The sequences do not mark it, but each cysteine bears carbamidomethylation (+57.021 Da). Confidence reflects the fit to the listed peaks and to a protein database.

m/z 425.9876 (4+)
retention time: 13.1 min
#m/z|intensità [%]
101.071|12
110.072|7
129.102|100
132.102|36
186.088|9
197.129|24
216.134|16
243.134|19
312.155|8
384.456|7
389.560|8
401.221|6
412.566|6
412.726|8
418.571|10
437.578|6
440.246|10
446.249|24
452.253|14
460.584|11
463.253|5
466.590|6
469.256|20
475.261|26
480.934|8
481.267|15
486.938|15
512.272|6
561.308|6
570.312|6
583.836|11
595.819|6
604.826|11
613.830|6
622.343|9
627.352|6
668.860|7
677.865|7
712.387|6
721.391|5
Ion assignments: {"y1 +L": 132.10, "b2 +SK": 216.13, "b11++": 583.84, "b11+++": 389.56, "b12++ +S": 627.35, "b12+++": 418.57, "b13+++ +T": 452.25, "b14++ +S": 721.39, "b14+++": 481.27, "y2-NH3": 243.13, "b14-H2O++": 712.39, "immonium Q": 101.07, "immonium H": 110.07}
Assignment: SKGQLKTKASHSTSQL
Confidence: strong
Other candidates: n/a
PTMs: none; Molecular formula: C71H125N23O25; Error: -0.2 ppm; Backbone bonds with an ion: 6 of 15; From protein: WD repeat-containing protein 37 (WDR37, Q9Y2I8); Residues whose order the peaks leave open: S1-K2, G3-H11

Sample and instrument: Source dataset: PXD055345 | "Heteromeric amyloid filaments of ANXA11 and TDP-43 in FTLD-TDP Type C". Organism of origin: Homo sapiens. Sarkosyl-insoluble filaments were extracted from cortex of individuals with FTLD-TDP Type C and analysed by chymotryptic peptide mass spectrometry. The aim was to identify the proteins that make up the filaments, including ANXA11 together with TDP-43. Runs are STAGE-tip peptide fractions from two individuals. Recorded for this sample: material: prefrontal cortex, sarkosyl-insoluble filament extract; clinical group: FTLD-TDP type C; extract: sarkosyl-insoluble, chymotrypsin digest; fraction: 4. The proteins had been digested by chymotrypsin. Recorded with HCD fragmentation (instrument: Q Exactive Plus).